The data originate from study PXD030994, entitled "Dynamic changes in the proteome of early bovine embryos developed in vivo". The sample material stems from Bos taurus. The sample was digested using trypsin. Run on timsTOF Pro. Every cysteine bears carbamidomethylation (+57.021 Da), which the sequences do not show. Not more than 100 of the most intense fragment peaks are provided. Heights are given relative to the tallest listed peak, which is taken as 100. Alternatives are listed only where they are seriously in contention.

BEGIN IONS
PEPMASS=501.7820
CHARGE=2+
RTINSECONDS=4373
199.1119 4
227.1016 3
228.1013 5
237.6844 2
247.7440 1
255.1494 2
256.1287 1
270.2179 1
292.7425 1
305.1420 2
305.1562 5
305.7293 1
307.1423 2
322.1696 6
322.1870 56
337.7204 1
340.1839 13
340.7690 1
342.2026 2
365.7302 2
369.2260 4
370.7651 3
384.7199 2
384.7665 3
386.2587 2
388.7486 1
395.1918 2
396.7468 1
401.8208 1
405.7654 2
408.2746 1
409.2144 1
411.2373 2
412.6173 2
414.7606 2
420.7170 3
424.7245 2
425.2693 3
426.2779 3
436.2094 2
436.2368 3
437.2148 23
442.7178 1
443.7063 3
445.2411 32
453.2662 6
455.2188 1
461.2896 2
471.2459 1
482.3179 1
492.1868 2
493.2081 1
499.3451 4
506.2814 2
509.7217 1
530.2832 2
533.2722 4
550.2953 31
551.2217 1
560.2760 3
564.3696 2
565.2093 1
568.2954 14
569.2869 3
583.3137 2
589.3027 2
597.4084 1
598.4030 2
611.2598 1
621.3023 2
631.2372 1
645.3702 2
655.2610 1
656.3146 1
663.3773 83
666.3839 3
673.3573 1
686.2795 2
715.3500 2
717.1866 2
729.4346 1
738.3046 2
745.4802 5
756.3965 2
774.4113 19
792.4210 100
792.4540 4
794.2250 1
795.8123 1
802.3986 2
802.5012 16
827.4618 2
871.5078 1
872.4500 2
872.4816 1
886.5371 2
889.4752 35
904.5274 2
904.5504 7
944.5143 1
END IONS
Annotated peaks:
- y2, 322.1870
- y3, 437.2148
- y4, 550.2953
- y5, 663.3773
- y6, 792.4210
- y7, 889.4752
- y7^2, 445.2411
- b3, 340.1839
- b4, 453.2662
- y2-NH3, 305.1562
- y4-NH3, 533.2722
- y5-H2O, 645.3702
- y6-H2O, 774.4113
- y7-NH3, 872.4500
- y7-H2O^2, 436.2368
- b3-H2O, 322.1696
- internal PE, 227.1016
- internal LLD, 342.2026
- internal ELLD, 471.2459
- internal PELLD, 568.2954
Proposed peptides:
1. LPELLDFR (very high, 99%)
Modifications: none | Monoisotopic mass: 1001.5546 Da | Precursor error: -5.1 ppm | Matched intensity: 72% | Bond coverage: 6 of 7 | Source protein: Long-chain-fatty-acid--CoA ligase (ACSL1, A0AAA9TPD6) | Organism: Bos taurus | Neutral mass: 1001.549 Da | Order taken from the database: F7-R8